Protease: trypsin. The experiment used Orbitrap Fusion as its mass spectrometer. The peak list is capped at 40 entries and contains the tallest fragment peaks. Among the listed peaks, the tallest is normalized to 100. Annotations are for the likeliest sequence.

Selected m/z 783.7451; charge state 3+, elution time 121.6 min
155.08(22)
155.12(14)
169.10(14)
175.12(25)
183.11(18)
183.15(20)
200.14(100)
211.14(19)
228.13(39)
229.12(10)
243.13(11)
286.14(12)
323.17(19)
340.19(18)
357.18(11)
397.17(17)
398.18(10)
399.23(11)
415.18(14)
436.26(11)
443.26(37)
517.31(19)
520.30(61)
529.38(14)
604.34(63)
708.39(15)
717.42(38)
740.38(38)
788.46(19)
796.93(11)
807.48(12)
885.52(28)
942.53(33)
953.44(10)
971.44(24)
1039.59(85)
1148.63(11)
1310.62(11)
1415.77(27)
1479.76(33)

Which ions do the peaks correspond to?
175.12 is y1 +R, 517.31 is y5, 604.34 is y6 +S, 717.42 is y7 +L, 788.46 is y8 +A, 885.52 is y9 +P, 443.26 is y9(2+), 942.53 is y10 +G, 1039.59 is y11 +P, 520.30 is y11(2+), 155.08 is b2 +GP, 398.18 is b4 +GW, 971.44 is b9, 1310.62 is b12 +PLE, 953.44 is b9-H2O, 169.10 is internal-PA, 183.15 is internal-PL-CO, 211.14 is internal-PL, 243.13 is internal-IE, 323.17 is internal-PGPA, 340.19 is internal-EPL, 436.26 is internal-PGPAL

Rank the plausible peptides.
GPGWTTIEEPLEPGPALSALSAR
Posterior probability: 90%
Alternatives: none found

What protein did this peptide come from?
Bifunctional adenosylcobalamin biosynthesis protein (SPO0405, Q5LWD7, Ruegeria pomeroyi), residues 57 to 79.